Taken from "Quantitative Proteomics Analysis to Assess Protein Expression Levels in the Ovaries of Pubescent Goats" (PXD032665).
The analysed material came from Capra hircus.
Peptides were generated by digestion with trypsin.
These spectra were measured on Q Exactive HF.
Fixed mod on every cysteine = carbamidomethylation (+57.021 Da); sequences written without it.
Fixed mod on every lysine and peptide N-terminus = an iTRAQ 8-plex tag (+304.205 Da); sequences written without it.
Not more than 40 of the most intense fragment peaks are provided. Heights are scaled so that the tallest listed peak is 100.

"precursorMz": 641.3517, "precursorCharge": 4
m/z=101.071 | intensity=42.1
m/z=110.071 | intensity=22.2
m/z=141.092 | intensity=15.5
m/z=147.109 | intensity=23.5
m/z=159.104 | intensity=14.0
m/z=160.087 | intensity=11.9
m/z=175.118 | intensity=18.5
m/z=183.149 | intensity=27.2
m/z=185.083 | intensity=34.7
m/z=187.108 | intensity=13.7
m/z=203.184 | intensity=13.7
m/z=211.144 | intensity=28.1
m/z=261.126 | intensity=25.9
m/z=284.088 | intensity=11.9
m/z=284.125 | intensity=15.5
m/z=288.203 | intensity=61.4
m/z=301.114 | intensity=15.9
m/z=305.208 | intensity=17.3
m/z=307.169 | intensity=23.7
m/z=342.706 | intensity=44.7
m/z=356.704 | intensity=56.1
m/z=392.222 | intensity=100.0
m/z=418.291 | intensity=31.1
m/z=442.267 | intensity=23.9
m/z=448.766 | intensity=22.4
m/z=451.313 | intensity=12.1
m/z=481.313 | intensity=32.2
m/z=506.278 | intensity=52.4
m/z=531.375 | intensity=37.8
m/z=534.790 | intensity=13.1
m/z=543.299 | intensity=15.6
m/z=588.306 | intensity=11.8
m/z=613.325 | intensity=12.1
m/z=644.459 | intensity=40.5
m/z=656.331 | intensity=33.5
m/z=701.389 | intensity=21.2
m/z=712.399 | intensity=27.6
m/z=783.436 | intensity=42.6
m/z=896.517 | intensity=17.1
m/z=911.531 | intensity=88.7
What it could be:
- HGGGVALDGQDVQIPLLQGDLR - 99%
Calculated monoisotopic mass: 2561.3869 Da; Error: -3.6 ppm; Backbone bonds with an ion: 13 of 21; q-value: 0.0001; Organism: Capra hircus; Measured neutral mass: 2561.378 Da
Fragment matches:
175.118 → y1 +R
288.203 → y2 +L
588.306 → y5 +QGD
701.389 → y6 +L
911.531 → y8 +PL
442.267 → b1 +H
613.325 → b4 +GGG
307.169 → b4++
712.399 → b5 +V
356.704 → b5++
783.436 → b6 +A
392.222 → b6++
896.517 → b7 +L
448.766 → b7++
506.278 → b8++ +D
534.790 → b9++ +G
656.331 → b11++ +QD
183.149 → int. IP-CO
211.144 → int. IP
301.114 → int. DGQ
101.071 → imm(Q)
110.071 → imm(H)